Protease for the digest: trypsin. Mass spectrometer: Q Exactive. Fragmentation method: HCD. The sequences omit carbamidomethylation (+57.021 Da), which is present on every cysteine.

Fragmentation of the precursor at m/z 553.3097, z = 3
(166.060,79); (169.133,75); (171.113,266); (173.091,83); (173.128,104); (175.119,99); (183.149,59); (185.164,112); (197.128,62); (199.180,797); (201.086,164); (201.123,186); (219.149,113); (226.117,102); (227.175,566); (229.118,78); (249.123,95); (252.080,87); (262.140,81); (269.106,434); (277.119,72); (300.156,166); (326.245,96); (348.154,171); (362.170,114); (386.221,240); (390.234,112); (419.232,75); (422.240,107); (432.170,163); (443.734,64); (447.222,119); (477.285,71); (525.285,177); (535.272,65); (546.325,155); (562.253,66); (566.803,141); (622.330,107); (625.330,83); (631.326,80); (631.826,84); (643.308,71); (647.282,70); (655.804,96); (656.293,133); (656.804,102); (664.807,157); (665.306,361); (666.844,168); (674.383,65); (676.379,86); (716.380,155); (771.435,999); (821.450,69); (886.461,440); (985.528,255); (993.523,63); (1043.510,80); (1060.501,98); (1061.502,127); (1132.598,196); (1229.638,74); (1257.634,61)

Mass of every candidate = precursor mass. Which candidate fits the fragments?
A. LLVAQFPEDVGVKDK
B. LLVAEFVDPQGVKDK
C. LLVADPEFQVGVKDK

(B)

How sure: 99%
Ion assignments:
VA internal 171.113
AE-CO internal 173.091
a2 199.180
AE internal 201.086
PQ internal 226.117
b2 227.175
EF-CO internal 249.123
y2 262.140
EF internal 277.119
VAE internal 300.156
b3 326.245
AEF internal 348.154
FVD internal 362.170
y7++ 386.221
y3 390.234
y8++ 443.734
VAEF internal 447.222
y5 546.325
y10++ 566.803
PQGVKD internal 625.330
y11++ 631.326
y11++ 13C 631.826
y12++ 666.844
y6 674.383
y13++ 716.380
y7 771.435
y8 886.461
y9 985.528
y10 1132.598